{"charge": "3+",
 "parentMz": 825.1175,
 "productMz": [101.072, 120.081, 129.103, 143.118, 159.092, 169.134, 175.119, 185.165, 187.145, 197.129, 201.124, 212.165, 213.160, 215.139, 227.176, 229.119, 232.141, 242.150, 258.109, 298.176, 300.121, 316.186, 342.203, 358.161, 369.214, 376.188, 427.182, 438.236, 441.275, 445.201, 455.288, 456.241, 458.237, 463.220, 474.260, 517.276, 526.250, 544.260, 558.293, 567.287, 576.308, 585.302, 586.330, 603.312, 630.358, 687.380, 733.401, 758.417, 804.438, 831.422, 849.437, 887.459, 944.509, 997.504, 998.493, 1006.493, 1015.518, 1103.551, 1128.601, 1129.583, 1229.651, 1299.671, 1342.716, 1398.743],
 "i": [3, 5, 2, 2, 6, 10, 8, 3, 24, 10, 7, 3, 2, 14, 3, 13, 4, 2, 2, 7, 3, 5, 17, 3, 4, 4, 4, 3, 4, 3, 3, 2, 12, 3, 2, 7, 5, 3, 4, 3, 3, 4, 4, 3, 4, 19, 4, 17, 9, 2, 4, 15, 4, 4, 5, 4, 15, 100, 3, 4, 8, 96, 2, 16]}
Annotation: {"175.119": "y1+ +R", "232.141": "y2+ +G", "458.237": "y4+ +PE", "586.330": "y5+ +K", "733.401": "y6+ +F", "804.438": "y7+ +A", "1006.493": "y9+ +SD", "1103.551": "y10+ +P", "1299.671": "y12+ +PV", "1398.743": "y13+ +V", "215.139": "b2+ +TL", "316.186": "b3+ +T", "474.260": "b5+ +AS", "849.437": "b8+ +FLD", "197.129": "b2-H2O+", "298.176": "b3-H2O+", "369.214": "b4-H2O+", "603.312": "b6-H2O+", "831.422": "b8-H2O+", "944.509": "b9-H2O+", "187.145": "a2+", "185.165": "int(LV-CO)", "201.124": "int(LD-CO)", "213.160": "int(LV)", "227.176": "int(IL)", "229.119": "int(LD)", "300.121": "int(PSD)", "342.203": "int(LDI)", "376.188": "int(FLD)", "441.275": "int(DILV)", "455.288": "int(LDIL)", "463.220": "int(SFLD)", "120.081": "immonium F"}
Assignment: TLTASFLDILVPVPSDAFKPEGR, 99%
Mods: none
Formula: C114H181N27O34
Precursor mass error: +1.7 ppm
Explained intensity: 70%
Taxon: Trypanosoma brucei
Observed mass: 2472.331 Da
Residues the ladder does not order: T1-L2, A4-S5, F6-D8, P12-V13, S15-D16, P20-E21

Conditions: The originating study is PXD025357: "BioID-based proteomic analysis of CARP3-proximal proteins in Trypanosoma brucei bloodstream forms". Sample species: Trypanosoma brucei. Recorded for this sample: material: cells; time: bloodstream form. The protein sample was treated with trypsin for digestion. Spectra from Q Exactive. The software merged each recognised isotope cluster into one peak at charge 1.